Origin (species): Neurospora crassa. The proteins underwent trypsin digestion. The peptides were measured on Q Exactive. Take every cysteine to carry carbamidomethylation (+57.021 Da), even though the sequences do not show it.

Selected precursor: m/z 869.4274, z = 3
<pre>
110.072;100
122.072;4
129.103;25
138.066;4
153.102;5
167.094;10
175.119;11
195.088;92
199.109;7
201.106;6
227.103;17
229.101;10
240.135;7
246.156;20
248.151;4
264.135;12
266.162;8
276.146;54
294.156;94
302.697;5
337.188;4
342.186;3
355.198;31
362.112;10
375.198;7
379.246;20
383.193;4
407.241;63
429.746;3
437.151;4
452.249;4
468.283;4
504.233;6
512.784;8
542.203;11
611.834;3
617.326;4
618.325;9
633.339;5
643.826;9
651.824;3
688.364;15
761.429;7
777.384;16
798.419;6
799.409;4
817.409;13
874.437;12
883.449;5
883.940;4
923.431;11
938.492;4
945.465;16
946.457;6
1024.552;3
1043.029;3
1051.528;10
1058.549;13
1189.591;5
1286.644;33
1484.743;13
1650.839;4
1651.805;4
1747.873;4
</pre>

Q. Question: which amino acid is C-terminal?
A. Arginine, written R.

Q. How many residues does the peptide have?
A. 23 amino acid residues.

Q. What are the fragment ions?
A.
110.072	H immonium
167.094	a2
175.119	y1
195.088	b2
199.109	internal PT
201.106	internal PM-CO
227.103	internal PE
229.101	internal PM
246.156	y2
266.162	a3
276.146	b3-H2O
294.156	b3
337.188	internal PEK-H2O
342.186	internal PMI
355.198	internal PEK
362.112	internal PPS(+79.97)
375.198	y3
379.246	a4
407.241	b4
429.746	b8++
452.249	internal PEKP
468.283	internal IPEK
512.784	b10-H3PO4++
611.834	b12-H3PO4++
617.326	y5
633.339	b6
643.826	y11++
688.364	y6
761.429	b7
777.384	y14-H3PO4++
817.409	y7
874.437	y16-H3PO4++
923.431	y16++
945.465	y8
1024.552	b10-H3PO4
1051.528	y19-H3PO4++
1058.549	y9
1189.591	y10
1286.644	y11
1484.743	y13
1747.873	y16-H3PO4

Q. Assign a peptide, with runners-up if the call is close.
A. HGVIPEKPPS(+79.97)PTPMIQEAIEEAR
ID confidence: 99%
Next best: -

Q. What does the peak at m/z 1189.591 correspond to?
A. The signal at m/z 1189.591 is annotated y10: the last 10 residues (MIQEAIEEAR), charge 1+.